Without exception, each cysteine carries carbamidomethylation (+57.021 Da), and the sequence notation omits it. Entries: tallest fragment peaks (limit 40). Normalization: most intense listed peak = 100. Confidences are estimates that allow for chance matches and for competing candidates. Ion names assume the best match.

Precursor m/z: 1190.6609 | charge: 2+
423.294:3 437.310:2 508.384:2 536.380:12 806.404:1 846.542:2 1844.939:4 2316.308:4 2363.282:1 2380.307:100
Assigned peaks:
mz,ion
2380.307,precursor
536.380,b5
1844.939,y17
423.294,b4
846.542,b8
508.384,a5
806.404,y7
Top candidate: VPLLLPNVSALESQIEM[Oxidation]GNIVK
Assignment confidence: uncertain, 60%
Could also be: none
Measured neutral mass: 2379.307 Da

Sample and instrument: The sample material stems from Mus musculus. The sample was digested using trypsin. Note that the instrument was timsTOF Pro. Note that fragments of known charge are reported as if singly charged.